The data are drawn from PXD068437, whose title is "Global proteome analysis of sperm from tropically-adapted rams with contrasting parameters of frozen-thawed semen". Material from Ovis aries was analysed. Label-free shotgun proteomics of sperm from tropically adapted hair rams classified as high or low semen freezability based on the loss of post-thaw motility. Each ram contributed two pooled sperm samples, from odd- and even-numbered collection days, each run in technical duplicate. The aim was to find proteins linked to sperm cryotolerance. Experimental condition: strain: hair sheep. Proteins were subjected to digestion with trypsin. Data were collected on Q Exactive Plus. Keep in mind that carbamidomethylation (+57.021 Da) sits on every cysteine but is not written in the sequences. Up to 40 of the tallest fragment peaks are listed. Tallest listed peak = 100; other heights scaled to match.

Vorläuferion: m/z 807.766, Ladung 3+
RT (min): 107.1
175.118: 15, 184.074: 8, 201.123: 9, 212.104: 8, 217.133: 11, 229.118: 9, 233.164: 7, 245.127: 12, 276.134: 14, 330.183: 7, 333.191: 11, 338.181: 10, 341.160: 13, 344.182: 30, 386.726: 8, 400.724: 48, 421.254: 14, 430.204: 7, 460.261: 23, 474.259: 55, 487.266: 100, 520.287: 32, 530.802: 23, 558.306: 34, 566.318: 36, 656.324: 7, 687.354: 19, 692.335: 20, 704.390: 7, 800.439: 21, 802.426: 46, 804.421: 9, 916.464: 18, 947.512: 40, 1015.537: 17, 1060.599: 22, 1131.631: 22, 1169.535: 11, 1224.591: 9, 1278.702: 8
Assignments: 333.191 = y2 | 487.266 = y4 | 802.426 = y7 | 916.464 = y8 | 1015.537 = y9 | 421.254 = b4 | 558.306 = b5 | 687.354 = b6 | 344.182 = b6(2+) | 800.439 = b7 | 400.724 = b7(2+) | 947.512 = b8 | 474.259 = b8(2+) | 1060.599 = b9 | 530.802 = b9(2+) | 1131.631 = b10 | 566.318 = b10(2+) | 1278.702 = b11 | 212.104 = int(NP) | 217.133 = int(PF-CO) | 245.127 = int(PF) | 276.134 = int(FQ) | 341.160 = int(PGW)
Sequence: HGLIHELFIAFQVNPFAPGWK
Certainty: 0.99
Theoretical neutral mass: 2420.2794 Da
Explained intensity: 76%
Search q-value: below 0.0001
Stretches of unproven order: H1-I4, P15-A17, P18-G19, W20-K21